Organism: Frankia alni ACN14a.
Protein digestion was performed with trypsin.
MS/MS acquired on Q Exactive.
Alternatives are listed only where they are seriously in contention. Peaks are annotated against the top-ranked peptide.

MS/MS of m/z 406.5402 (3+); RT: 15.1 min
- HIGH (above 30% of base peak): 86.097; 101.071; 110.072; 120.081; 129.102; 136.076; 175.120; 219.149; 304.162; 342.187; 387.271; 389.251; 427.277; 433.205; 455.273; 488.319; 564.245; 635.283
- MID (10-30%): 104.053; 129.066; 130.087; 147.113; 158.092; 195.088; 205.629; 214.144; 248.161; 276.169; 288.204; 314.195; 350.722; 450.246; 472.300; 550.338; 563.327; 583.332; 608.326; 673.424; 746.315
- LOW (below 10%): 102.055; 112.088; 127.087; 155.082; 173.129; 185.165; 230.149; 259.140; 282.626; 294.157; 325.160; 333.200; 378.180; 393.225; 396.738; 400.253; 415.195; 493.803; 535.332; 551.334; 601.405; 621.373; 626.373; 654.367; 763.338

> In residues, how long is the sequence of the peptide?
The peptide is 10 residues long.

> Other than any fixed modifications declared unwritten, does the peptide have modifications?
Modifications to report: none.

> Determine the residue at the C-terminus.
It is arginine (R).

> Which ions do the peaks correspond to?
ion	m/z
y1 +R	175.120
y2 +E	304.162
y3 +E	433.205
y4 +M	564.245
y4(2+)	282.626
y5 +A	635.283
y6 +Q	763.338
b3 +RGQ	342.187
b4 +I	455.273
b5 +Q	583.332
b6 +A	654.367
y1-17	158.092
y3-18	415.195
y6-17	746.315
b3-17	325.160
a3	314.195
a4	427.277
a6	626.373
L/I immonium	86.097
Q immonium	101.071
E immonium	102.055
M immonium	104.053
R-17 immonium	112.088

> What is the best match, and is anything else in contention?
{"RGQIQAMEER": 0.99}

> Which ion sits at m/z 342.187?
The signal at m/z 342.187 is annotated b3: the first 3 residues (RGQ), charge 1+.

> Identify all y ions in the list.
y1, y2, y3, y4, y5 and y6.

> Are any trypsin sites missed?
After R1; 1 in total.